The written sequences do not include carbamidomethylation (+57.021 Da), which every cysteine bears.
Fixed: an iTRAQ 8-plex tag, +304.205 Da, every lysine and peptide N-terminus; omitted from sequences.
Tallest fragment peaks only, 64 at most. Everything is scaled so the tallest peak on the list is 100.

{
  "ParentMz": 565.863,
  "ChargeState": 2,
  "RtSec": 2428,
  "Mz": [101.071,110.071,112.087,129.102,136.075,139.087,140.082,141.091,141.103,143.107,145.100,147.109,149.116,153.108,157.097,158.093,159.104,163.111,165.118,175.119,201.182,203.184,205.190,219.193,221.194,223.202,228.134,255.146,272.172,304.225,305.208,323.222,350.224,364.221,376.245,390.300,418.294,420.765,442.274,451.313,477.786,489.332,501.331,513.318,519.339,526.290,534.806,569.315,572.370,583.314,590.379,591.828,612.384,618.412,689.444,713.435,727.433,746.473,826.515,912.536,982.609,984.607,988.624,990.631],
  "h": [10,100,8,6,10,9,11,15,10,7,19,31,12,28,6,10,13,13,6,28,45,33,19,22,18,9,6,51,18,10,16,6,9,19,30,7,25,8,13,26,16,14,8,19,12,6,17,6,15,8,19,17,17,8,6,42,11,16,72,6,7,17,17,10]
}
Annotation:
y(1)	175.12
y(2)	272.17
y(4)	442.27
y(5)	513.32
y(6)	612.38
y(7)	713.44
b(1)	418.29
b(2)	519.34
b(3)	618.41
b(4)	689.44
b(5)	746.47
y(1)-NH3	158.09
y(2)-NH3	255.15
b(2)-H2O	501.33
a(1)	390.30
int. VAG	228.13
imm. R-NH3	112.09
Top hit: LTVAGLPR [99%]
PTMs: only the fixed ones
Elemental formula: C44[13C]7H91N14[15N]O13
Calculated monoisotopic mass: 1129.7126 Da
Intensity explained: 26%
Cleavages seen: 7 of 7
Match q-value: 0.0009
Neutral mass: 1129.711 Da

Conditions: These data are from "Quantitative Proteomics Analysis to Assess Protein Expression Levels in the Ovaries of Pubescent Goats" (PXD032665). The sample material stems from Capra hircus. Sample details: strain: Anhui white goat; material: ovary; itraq mix: prepubertal and pubertal ovaries. Digestion: trypsin. The mass spectrometer used for acquisition was Q Exactive HF.